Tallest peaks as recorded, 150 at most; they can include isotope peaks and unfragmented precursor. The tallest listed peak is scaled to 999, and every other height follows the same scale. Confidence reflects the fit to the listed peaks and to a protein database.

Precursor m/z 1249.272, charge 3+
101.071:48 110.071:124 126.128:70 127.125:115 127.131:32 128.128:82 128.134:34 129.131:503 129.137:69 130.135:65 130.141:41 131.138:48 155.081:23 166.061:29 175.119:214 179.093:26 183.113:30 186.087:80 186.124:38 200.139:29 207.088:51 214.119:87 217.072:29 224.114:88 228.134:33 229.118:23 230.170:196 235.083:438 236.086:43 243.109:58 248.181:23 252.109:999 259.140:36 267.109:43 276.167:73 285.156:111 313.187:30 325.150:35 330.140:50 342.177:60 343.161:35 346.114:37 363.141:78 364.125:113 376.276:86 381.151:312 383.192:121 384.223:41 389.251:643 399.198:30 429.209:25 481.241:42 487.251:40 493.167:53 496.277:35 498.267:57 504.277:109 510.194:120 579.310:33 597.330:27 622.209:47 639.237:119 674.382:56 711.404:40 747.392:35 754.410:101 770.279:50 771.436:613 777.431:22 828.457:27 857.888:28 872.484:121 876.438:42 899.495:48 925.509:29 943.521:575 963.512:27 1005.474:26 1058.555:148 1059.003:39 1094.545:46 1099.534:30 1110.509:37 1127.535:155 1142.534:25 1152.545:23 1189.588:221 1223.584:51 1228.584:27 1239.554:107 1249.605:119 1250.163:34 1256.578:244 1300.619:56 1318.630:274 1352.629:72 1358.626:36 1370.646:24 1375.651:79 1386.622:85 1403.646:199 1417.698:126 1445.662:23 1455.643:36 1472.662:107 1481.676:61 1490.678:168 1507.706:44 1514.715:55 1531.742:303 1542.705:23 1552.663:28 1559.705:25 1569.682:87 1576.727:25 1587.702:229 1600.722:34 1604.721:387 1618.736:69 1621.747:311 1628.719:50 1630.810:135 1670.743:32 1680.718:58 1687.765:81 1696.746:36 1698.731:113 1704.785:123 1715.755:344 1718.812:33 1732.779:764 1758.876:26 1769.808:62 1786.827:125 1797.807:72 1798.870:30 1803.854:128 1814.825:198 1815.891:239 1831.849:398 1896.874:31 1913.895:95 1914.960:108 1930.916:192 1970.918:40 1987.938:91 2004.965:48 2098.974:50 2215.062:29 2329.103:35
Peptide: NHEEEMK[+229.1629]EFSNQVVGQVNVEMDATPGIDLTR
Conf.: secure, 99%
Matched intensity: 84% | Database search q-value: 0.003 | Protein match: Keratin, type I cytoskeletal 13 (KRT13, P13646)
Assigned peaks:
imm. Q 101.071
imm. H 110.071
reporter ion 126.128
reporter ion 127.125
reporter ion 127.131
reporter ion 128.128
reporter ion 128.134
reporter ion 129.131
reporter ion 129.137
reporter ion 130.135
reporter ion 130.141
reporter ion 131.138
int PG 155.081
y1 175.119
int GQ 186.087
y3-H2O 2+ 186.124
int QV-CO 200.139
int VN 214.119
a2 224.114
int QV 228.134
int VE 229.118
whole tag 230.170
b2-NH3 235.083
b2-NH3 isotope 236.086
int NQ 243.109
b2 252.109
y2-NH3 259.140
int HE 267.109
y2 276.167
int VGQ 285.156
int VNV 313.187
int NVE-H2O 325.150
int SNQ 330.140
int NQV 342.177
int NVE 343.161
b3-H2O 363.141
b3-NH3 364.125
b3 381.151
int PGID 383.192
int QVVG 384.223
y3 389.251
int GQVN 399.198
int SNQV 429.209
y4-NH3 487.251
b4-NH3 493.167
int PGIDL 496.277
y4 504.277
b4 510.194
b5-NH3 622.209
b5 639.237
y6 674.382
int EEMK[+229.1629] 747.392
y7-NH3 754.410
b6 770.279
y7 771.436
b12-H2O 2+ 857.888
y8 872.484
y9-H2O 925.509
y9 943.521
y10 1058.555
a7 1099.534
b7-NH3 1110.509
b7 1127.535
y11 1189.588
a8 1228.584
b8-NH3 1239.554
b8 1256.578
y12-H2O 1300.619
y12 1318.630
a9 1375.651
b9-NH3 1386.622
b9 1403.646
y13 1417.698
b10-H2O 1472.662
b10 1490.678
y14-NH3 1514.715
y14 1531.742
a11 1576.727
b11-NH3 1587.702
b11 1604.721
y15 1630.810
a12 1704.785
b12-NH3 1715.755
b12 1732.779
y16 1758.876
y17-NH3 1798.870
a13 1803.854
b13-NH3 1814.825
y17 1815.891
b13 1831.849
b14-NH3 1913.895
y18 1914.960
b14 1930.916
b15-NH3 1970.918
b15 1987.938
b16-NH3 2098.974
b17 2215.062
b18 2329.103

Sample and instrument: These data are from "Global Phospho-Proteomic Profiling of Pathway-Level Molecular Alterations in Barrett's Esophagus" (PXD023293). Sample: Homo sapiens. Recorded for this sample: material: esophageal biopsy; multiplexed: Barrett's esophagus, paired adjacent normal and non-Barrett's control biopsies. Proteins were subjected to digestion with trypsin. Spectra were acquired on Q Exactive HF-X. Peaks come from MaxQuant's processed lists, in which most multiply charged fragments are given as 1+.